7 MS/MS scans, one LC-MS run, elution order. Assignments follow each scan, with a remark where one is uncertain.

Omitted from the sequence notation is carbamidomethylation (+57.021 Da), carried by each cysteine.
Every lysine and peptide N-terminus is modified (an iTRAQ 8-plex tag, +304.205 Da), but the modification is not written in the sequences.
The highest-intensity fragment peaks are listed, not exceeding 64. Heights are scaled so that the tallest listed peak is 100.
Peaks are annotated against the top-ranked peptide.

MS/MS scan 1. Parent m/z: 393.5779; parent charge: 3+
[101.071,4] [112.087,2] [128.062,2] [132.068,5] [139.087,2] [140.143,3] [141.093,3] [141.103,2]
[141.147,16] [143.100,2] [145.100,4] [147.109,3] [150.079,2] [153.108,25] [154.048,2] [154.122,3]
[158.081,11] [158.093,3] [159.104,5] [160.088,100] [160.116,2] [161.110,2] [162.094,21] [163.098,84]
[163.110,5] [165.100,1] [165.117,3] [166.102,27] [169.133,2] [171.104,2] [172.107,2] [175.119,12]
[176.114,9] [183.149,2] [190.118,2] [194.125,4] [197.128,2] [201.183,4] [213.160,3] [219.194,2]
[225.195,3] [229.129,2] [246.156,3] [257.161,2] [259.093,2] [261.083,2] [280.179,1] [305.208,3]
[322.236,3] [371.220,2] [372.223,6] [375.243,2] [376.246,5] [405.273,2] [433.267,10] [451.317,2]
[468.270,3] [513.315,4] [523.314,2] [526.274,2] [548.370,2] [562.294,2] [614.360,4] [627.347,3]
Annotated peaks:
175.12 y1
246.16 y2
433.27 b1
158.09 y1-NH3
229.13 y2-NH3
513.32 y5-H2O
257.16 y5-H2O^2
614.36 y6-H2O
405.27 a1
101.07 imm(Q)
112.09 imm(R-NH3)
Call: QLTATLAR isolated at M+1 35%
Observed mass: 1177.712 Da (M+1 peak)

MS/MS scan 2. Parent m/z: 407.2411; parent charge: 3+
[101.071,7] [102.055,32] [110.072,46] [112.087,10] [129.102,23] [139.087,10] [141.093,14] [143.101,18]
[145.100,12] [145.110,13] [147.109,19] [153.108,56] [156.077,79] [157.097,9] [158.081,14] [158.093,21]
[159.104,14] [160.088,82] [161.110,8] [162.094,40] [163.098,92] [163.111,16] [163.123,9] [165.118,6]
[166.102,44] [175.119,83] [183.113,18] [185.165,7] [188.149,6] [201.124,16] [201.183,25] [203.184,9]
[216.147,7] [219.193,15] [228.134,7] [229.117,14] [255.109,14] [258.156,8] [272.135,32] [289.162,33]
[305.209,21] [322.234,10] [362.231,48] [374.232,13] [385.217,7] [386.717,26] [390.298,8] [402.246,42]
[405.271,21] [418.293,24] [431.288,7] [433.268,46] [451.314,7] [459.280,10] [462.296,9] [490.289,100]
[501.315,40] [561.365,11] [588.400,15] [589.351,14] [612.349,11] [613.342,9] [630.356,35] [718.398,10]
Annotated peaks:
175.12 y1
289.16 y2
402.25 y3
501.32 y4
630.36 y5
362.23 b1
433.27 b2
490.29 b3
589.35 b4
718.40 b5
158.09 y1-NH3
272.14 y2-NH3
385.22 y3-NH3
612.35 y5-H2O
613.34 y5-NH3
405.27 a2
462.30 a3
561.37 a4
228.13 int(AGV)
102.06 imm(E)
112.09 imm(R-NH3)
305.21 intact tag
Call: GAGVEVINR isolated at M+1 99%
Calculated mass: 1217.7035 Da
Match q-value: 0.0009
Observed mass: 1218.701 Da (M+1 peak)

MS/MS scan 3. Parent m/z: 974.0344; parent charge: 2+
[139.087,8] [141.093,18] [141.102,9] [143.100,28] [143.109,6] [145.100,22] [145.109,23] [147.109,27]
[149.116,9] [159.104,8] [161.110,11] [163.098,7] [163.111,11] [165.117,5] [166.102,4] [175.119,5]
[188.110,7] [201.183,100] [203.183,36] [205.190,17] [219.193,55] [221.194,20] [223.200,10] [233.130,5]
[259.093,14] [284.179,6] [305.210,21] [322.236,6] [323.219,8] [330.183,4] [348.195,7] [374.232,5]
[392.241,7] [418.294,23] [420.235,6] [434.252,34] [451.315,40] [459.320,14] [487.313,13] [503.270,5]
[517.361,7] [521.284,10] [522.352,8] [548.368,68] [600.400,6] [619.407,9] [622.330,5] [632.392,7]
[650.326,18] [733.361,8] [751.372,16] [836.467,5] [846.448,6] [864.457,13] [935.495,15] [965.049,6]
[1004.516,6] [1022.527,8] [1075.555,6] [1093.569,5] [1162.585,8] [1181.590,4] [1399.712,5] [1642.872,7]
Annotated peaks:
451.32 y1
548.37 y2
619.41 y3
434.25 b1
521.28 b2
650.33 b3
751.37 b4
864.46 b5
935.50 b6
1022.53 b7
1093.57 b8
836.47 y5-NH3
503.27 b2-H2O
733.36 b4-H2O
846.45 b5-H2O
1004.52 b7-H2O
1075.56 b8-H2O
1162.59 b9-H2O
622.33 a3
305.21 intact tag
Call: ESETLASASFAPK isolated at M+1 99%
Calculated mass: 1945.0618 Da
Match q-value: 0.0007
Observed mass: 1946.054 Da (M+1 peak)

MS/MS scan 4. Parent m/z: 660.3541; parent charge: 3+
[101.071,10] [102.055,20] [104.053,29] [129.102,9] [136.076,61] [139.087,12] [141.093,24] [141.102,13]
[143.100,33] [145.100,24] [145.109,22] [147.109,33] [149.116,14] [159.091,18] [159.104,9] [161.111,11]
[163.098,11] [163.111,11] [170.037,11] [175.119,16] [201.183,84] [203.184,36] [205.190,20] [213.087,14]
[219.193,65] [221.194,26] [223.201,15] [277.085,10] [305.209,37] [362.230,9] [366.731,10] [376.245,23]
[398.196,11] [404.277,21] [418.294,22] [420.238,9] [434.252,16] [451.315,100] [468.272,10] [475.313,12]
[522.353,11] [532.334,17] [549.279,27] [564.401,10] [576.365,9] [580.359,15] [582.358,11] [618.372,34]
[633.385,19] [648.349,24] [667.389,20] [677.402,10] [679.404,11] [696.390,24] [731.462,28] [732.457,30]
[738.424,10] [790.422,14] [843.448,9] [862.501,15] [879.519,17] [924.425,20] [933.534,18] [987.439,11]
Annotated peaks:
451.32 y1
582.36 y2
696.39 y3
434.25 b1
549.28 b2
648.35 b3
924.43 b5
102.06 imm(E)
104.05 imm(M)
305.21 intact tag
Call: EDVM[+15.9949]ELMLNMK isolated at M+2 99%
Calculated mass: 1976.0242 Da
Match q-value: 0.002
Observed mass: 1978.040 Da (M+2 peak)

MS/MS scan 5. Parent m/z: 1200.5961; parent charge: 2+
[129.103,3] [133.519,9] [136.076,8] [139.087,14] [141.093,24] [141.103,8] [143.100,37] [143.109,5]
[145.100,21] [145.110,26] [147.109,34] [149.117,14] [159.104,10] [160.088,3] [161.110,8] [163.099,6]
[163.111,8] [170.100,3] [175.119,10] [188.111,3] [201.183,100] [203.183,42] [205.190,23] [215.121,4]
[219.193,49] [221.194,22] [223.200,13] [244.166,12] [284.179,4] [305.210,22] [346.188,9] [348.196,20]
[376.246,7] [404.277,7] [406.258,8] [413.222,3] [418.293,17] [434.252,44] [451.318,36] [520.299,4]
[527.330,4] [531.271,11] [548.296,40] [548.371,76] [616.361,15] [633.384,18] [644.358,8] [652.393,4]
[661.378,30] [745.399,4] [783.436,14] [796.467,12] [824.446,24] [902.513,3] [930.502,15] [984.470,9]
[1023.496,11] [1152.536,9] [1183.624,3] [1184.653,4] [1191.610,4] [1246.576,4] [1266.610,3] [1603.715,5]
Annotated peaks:
451.32 y1
548.37 y2
434.25 b1
548.30 b2
661.38 b3
824.45 b4
984.47 b5
531.27 b2-NH3
644.36 b3-NH3
406.26 a1
520.30 a2
633.38 a3
136.08 imm(Y)
305.21 intact tag
Call: ENLYCCTLEDFTPK isolated at M+2 99%
Calculated mass: 2397.1806 Da
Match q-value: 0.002
Observed mass: 2399.178 Da (M+2 peak)

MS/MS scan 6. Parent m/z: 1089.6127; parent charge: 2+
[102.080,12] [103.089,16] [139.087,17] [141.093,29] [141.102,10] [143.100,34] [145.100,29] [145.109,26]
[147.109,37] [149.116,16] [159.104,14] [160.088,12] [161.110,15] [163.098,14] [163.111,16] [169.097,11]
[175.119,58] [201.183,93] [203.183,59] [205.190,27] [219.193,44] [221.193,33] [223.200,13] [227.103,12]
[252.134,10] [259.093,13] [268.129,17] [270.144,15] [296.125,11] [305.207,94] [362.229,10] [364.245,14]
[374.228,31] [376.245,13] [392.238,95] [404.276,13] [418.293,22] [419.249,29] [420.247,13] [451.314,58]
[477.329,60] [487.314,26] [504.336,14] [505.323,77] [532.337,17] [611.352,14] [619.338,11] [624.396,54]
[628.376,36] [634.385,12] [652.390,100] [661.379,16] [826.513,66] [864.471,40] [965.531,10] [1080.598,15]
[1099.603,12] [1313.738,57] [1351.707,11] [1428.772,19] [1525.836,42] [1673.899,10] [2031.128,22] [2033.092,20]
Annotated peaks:
175.12 y1
628.38 y6
826.51 y8
1099.60 y11
1313.74 y13
1428.77 y14
1525.84 y15
392.24 b1
505.32 b2
652.39 b3
864.47 b5
965.53 b6
1351.71 b10
611.35 y6-NH3
487.31 b2-H2O
634.39 b3-H2O
364.25 a1
477.33 a2
624.40 a3
1080.60 prec-NH3^2
141.10 int(PA-CO)
169.10 int(PA)
252.13 int(PAT-H2O)
270.14 int(PAT)
Call: SIFPN[+0.9840]TLSADVVPATIAR isolated at M+1 85%
Calculated mass: 2176.2046 Da
Observed mass: 2177.211 Da (M+1 peak)

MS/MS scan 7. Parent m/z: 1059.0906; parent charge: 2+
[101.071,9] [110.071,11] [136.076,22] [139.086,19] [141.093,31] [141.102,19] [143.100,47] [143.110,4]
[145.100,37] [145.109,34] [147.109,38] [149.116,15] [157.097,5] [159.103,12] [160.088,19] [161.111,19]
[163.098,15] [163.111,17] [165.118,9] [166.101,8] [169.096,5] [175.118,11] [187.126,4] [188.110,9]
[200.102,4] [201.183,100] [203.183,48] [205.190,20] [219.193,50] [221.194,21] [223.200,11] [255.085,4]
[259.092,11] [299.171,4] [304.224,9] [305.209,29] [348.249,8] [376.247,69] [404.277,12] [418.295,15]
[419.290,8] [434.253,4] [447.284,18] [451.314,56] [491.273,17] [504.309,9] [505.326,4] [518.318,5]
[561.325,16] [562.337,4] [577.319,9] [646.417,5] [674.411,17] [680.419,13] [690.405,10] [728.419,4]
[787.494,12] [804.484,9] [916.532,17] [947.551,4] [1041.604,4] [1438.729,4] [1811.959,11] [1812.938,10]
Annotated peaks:
451.31 y1
680.42 y3
376.25 b1
447.28 b2
504.31 b3
561.33 b4
674.41 b5
787.49 b6
916.53 b7
348.25 a1
419.29 a2
646.42 a5
299.17 int(AGGL)
101.07 imm(Q)
136.08 imm(Y)
305.21 intact tag
Call: AAGGLLEYIEDTQK isolated at M+1 99%
Calculated mass: 2115.1673 Da
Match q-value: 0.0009
Observed mass: 2116.167 Da (M+1 peak)

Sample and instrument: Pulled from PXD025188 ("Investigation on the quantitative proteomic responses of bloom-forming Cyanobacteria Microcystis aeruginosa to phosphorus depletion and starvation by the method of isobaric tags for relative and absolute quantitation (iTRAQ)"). This one is from Microcystis aeruginosa. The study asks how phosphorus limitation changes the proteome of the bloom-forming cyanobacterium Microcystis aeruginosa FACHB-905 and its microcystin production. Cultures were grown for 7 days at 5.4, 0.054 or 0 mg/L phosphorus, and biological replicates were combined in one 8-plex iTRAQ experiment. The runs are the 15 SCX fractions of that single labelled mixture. The proteins underwent trypsin digestion. MS/MS on Q Exactive HF, fragmentation by HCD.